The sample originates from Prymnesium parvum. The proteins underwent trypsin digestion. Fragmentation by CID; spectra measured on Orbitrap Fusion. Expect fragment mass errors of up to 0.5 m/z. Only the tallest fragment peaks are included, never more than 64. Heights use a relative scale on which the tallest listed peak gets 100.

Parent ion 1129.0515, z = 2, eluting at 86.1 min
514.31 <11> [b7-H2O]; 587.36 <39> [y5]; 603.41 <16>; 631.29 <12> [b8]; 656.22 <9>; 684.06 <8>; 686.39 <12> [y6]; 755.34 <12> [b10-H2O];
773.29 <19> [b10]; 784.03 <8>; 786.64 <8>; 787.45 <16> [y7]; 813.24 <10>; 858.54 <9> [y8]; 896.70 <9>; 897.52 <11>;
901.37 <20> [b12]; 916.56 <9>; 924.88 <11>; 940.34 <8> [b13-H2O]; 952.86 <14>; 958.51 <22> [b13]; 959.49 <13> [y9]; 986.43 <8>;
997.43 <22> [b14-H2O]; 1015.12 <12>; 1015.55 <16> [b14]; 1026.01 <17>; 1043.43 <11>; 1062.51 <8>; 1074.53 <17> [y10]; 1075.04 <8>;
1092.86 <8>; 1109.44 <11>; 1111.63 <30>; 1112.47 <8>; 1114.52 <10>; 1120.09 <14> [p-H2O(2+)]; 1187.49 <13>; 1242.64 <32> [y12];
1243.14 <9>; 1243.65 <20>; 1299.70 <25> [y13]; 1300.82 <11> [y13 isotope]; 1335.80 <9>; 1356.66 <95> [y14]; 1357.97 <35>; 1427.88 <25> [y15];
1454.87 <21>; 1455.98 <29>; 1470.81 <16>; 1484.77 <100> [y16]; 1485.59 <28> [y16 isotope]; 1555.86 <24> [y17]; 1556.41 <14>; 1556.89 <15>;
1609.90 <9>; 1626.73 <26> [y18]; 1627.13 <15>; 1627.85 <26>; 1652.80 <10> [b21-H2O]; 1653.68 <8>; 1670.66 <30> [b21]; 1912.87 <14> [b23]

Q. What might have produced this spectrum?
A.
- SGGADSGVAAGAGGPADTATVLEAVR | secure

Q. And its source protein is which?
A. Cysteinyl-tRNA ligase anticodon binding domain-containing protein (AB1Y20_007417, A0AB34IW13), residues 14 to 39.

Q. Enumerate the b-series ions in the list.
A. b8, b10, b12, b13, b14, b21 and b23.

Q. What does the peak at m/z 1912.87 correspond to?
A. Assignment for m/z 1912.87: b23, i.e. the first 23 residues (SGGADSGVAAGAGGPADTATVLE), charge 1+.